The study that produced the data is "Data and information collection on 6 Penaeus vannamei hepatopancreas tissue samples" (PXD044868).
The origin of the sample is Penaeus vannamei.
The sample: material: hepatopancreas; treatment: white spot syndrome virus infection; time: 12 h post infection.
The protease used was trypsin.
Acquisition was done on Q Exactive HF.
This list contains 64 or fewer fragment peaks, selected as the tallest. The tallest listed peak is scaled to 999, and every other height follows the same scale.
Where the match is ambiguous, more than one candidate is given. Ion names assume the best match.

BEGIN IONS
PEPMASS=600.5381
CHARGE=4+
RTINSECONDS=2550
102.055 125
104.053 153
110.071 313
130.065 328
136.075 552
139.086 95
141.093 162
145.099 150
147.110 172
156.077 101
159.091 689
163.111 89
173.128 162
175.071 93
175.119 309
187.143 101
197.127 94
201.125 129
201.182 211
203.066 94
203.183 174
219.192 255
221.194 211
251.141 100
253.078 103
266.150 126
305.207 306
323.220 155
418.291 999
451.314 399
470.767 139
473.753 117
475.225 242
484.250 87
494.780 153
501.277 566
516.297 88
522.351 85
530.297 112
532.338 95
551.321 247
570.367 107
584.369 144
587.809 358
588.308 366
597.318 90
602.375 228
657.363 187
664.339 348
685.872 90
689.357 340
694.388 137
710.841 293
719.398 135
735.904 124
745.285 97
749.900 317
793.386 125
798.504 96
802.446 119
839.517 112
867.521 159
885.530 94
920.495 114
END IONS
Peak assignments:
  175.119 y1 +R
  501.277 y4 +PTQ
  251.141 y4^2
  664.339 y5 +Y
  793.386 y6 +E
  570.367 b2 +K[iTRAQ8plex]H
  473.753 b6^2
  530.297 b7^2 +L
  587.809 b8^2 +D
  710.841 b10^2 +MD
  484.250 y4-NH3
  102.055 E immonium
  104.053 M immonium
  110.071 H immonium
  136.075 Y immonium
  159.091 W immonium
  588.308 b8^2 M+1
Likeliest peptide: K[iTRAQ8plex]HGFDGLDMDWEYPTQR
Match probability: 90%
Alternative assignments: [iTRAQ8plex]-KHGFDGLDMDWEYPTQR (prob. 5%)
Modified residues: an iTRAQ 8-plex tag on K1
Elemental formula: C100[13C]7H155N28[15N]O32S
Order taken from the database: K1-H2, G3-G6, M9-D10, P14-Q16